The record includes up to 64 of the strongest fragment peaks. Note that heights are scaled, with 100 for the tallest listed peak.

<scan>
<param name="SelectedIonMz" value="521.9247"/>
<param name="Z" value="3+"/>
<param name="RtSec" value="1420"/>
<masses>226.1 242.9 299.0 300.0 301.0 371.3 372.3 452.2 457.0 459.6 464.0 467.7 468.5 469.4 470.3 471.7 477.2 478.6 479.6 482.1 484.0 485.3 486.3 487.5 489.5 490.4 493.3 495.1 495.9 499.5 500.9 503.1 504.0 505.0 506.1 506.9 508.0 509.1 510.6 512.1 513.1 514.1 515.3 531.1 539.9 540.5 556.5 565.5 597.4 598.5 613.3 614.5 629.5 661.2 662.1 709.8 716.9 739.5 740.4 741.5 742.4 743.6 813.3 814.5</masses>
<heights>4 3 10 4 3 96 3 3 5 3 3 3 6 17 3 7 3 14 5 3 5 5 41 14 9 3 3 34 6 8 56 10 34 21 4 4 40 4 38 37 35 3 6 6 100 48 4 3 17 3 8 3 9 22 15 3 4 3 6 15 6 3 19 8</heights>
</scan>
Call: NQKDPGVLDRM[+15.9949]M[+15.9949]K
Match confidence: probable
Next best: none found
Chemical formula: C63H110N20O22S2
Calculated mass: 1562.7545 Da
Intensity explained: 32%
Source protein: Protein S100-A11 (S100a11, P50543)
Protein positions: 48-60
Assignments: 371.3 = b3, 372.3 = b3 isotope, 486.3 = b4, 487.5 = b4 isotope, 539.9 = y9++, 597.4 = y4 or y10++, 661.2 = y11++, 739.5 = b7

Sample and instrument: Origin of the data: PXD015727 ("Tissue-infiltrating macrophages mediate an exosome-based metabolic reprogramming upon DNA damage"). Species: Mus musculus. Sample conditions: run type: fraction series; material: bone marrow-derived macrophage conditioned medium; medium: serum-free medium; time: 24 hours culture; extract: SDS-PAGE gel slices, in-gel trypsin digest. Cleavage enzyme: trypsin. Instrument for these spectra: LTQ Orbitrap. Fragments were measured at unit resolution, so match them within 0.5 m/z.